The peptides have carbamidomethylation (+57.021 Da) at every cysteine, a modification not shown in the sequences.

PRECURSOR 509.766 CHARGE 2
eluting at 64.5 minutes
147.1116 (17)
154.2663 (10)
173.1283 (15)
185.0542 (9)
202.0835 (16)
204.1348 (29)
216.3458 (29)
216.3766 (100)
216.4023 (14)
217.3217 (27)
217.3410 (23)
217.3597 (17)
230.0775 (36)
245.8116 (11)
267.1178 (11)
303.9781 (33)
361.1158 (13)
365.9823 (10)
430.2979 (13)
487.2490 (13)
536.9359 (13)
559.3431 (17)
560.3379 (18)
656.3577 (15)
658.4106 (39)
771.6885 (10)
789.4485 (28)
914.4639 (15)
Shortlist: {"NDMVELLGK": "99%"}
PTMs: none
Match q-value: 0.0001
Species: Danio rerio
Measured neutral mass: 1017.517 Da
Labelled peaks: 147.1116 y1; 202.0835 a2; 204.1348 y2; 230.0775 b2; 361.1158 b3; 430.2979 y4; 559.3431 y5; 658.4106 y6; 789.4485 y7

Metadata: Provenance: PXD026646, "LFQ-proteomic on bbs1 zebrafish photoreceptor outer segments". The sample originates from Danio rerio. Recorded for this sample: material: photoreceptor outer segments (retina); genotype: bbs1 knockout; time: adult, 5 months; extract: sucrose gradient enriched outer segments. The proteins underwent trypsin digestion. Mass spectrometer: Q Exactive HF. Fragmentation method: HCD.